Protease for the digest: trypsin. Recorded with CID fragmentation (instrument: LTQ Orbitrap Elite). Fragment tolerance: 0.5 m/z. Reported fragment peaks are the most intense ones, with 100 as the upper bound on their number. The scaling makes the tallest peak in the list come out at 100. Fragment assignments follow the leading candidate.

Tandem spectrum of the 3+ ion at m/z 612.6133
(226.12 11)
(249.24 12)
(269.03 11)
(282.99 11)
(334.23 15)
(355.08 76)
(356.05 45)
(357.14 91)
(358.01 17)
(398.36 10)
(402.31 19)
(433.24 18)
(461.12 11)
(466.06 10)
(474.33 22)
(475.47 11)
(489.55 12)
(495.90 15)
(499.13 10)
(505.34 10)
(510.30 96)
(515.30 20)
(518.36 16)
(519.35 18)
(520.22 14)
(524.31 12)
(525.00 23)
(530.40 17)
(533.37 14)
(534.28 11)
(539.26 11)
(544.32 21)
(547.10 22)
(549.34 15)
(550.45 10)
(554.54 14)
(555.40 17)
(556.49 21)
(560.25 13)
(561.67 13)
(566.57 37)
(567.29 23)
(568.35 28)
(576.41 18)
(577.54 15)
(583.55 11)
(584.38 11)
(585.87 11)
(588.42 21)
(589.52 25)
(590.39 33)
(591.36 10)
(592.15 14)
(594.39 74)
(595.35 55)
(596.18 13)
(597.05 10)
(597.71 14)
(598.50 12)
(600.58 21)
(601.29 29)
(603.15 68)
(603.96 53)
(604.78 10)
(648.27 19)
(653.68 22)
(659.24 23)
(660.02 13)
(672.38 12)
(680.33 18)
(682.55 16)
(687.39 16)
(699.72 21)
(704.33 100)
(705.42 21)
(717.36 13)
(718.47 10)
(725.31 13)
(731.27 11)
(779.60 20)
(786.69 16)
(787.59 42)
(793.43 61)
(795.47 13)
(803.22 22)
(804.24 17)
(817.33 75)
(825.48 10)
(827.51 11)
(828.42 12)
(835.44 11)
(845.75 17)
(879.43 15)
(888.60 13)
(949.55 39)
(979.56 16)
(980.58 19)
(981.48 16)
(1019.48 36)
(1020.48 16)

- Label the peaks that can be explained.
  - b9++, 510.30
- b5-H2O+, 515.30
- y5+, 519.35
- b5+, 533.37
- b10++, 566.57
- y6+, 590.39
- y6+ 13C, 591.36
- b6+, 648.27
- y7+, 704.33
- y7+ 13C, 705.42
- y8+ or b15++, 817.33
- y9+, 888.60
- b9+, 1019.48
- b9+ 13C, 1020.48

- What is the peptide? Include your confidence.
  NM[Oxidation]ASIDWNALNADAEGK
Certainty: very strong

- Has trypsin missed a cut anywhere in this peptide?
  None present.